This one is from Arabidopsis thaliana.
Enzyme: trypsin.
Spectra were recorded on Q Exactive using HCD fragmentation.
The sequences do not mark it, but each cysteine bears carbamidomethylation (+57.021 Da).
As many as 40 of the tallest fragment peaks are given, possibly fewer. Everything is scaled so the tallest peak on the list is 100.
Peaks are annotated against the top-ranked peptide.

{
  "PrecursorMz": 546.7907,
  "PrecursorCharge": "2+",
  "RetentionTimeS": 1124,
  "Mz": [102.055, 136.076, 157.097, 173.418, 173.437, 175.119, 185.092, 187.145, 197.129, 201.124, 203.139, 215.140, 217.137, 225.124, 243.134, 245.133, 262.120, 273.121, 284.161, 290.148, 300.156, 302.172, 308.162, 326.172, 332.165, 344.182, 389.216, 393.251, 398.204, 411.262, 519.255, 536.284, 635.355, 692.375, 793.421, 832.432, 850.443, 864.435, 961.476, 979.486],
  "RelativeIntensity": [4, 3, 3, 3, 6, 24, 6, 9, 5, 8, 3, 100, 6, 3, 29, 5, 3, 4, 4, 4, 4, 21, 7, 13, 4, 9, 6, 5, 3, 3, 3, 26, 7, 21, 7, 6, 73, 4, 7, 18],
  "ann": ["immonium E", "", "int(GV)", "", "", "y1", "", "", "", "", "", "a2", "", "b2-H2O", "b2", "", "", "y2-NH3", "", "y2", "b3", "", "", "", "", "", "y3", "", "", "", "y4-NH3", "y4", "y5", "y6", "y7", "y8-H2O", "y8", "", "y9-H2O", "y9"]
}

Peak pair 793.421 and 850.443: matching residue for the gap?
Peak-to-peak difference 57.022; matches glycine (G), residue mass 57.021.

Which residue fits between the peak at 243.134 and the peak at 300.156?
The spacing of 57.022 matches glycine (G), whose residue mass is 57.021.

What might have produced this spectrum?
IEGTGVFVDR
Confidence: very strong, 99%

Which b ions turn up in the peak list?
b2 and b3.

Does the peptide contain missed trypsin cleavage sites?
No missed cleavages.

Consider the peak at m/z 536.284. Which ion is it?
That's y4 at m/z 536.284, in other words the last 4 residues (FVDR), charge 1+.

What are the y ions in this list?
y1, y2, y3, y4, y5, y6, y7, y8 and y9.